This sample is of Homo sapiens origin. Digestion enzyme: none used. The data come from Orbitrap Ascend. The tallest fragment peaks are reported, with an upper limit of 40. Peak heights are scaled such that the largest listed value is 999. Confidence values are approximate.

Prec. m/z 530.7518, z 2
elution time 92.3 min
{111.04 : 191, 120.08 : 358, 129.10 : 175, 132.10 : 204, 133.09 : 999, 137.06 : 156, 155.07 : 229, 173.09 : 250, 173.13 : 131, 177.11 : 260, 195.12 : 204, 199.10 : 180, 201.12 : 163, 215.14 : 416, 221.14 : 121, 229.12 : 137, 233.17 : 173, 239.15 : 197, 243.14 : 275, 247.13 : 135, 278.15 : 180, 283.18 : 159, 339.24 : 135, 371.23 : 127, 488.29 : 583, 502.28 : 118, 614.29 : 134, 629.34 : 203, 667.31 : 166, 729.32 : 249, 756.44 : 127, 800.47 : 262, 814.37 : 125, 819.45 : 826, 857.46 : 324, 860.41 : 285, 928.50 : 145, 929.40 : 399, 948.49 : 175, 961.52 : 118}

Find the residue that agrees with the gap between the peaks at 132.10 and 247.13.
The step is 115.03; aspartate (D) has residue mass 115.03 and matches it.

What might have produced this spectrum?
AETDHLFDL (prob. 0.99)

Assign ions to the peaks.
m/z 132.10: y1 +L
m/z 247.13: y2 +D
m/z 860.41: y7
m/z 667.31: b6
m/z 814.37: b7 +F
m/z 929.40: b8 +D
m/z 229.12: y2-H2O
m/z 173.09: a2
m/z 120.08: imm(F)